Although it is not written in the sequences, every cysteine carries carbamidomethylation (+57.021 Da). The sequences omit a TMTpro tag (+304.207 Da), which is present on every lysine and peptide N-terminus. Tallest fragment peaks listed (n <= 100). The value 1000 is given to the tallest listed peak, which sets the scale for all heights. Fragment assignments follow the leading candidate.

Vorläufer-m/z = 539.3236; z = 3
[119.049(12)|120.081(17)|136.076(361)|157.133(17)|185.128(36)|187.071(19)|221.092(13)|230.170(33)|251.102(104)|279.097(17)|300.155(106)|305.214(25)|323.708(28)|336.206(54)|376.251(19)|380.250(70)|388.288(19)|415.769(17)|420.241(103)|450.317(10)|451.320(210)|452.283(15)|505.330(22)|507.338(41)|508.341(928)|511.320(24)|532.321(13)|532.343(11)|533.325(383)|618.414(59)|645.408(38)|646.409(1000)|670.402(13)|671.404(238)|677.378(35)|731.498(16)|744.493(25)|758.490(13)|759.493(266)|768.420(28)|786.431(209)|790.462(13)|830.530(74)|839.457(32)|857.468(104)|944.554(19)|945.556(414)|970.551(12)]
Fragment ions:
451.320  y1
508.341  y2
671.404  y3
336.206  y3++
786.431  y4
857.468  y5
970.551  y6
420.241  b1
533.325  b2
646.409  b3
759.493  b4
830.530  b5
945.556  b6
768.420  y4-H2O
839.457  y5-H2O
505.330  a2
618.414  a3
731.498  a4
157.133  internal-LA-CO
185.128  internal-LA
187.071  internal-AD
221.092  internal-YG
251.102  internal-DY-CO
279.097  internal-DY
300.155  internal-LAD
136.076  Imm-Y
305.214  cleaved tag
Interpretation: DLILADYGK
Estimated confidence: very strong, 99%
PTMs: only the fixed ones; Calculated mass: 1614.9478 Da; Precursor mass error: +0.7 ppm; Matched intensity: 91%; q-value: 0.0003; Protein's organism: Homo sapiens; Observed mass: 1614.949 Da; Order not shown by the fragments: none

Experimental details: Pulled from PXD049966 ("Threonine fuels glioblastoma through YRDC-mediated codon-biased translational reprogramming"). Sample organism: Homo sapiens. Recorded for this sample: strain: GSC456; material: glioblastoma stem cells; health: glioblastoma; fraction: 04. Cleaved with trypsin. Tandem mass spectra were obtained on Orbitrap Fusion Lumos by means of HCD fragmentation.